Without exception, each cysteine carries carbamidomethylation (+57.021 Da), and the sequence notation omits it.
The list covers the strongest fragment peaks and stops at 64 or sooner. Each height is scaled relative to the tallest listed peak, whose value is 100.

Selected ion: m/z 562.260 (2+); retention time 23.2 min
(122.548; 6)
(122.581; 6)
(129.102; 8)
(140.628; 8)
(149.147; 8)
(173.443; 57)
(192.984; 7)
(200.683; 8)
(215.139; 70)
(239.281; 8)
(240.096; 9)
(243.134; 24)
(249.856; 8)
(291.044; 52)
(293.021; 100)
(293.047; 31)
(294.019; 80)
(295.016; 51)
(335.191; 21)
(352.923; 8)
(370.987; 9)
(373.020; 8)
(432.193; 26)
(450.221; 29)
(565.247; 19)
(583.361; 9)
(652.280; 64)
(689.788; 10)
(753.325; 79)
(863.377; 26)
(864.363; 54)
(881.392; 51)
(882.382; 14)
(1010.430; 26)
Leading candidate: LEQTSDDSTK 0.99
Calculated mass: 1122.5041 Da | Backbone bonds with an ion: 7 of 9 | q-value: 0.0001 | Observed mass: 1122.505 Da | Residues the ladder does not order: S8-K10
Fragment matches: {"129.102": "y1-H2O", "215.139": "a2", "243.134": "b2", "335.191": "y3", "432.193": "y8-H2O^2+", "450.221": "y4", "565.247": "y5", "652.280": "y6", "753.325": "y7", "863.377": "y8-H2O", "864.363": "y8-NH3", "881.392": "y8", "1010.430": "y9"}

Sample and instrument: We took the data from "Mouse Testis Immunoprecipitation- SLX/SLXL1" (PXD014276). The sample was prepared from Mus musculus. Conditions of this sample: material: testis lysate; treatment: SLX/SLXL1 antibody immunoprecipitation. Proteins were cut into peptides with trypsin. Fragmentation method: HCD.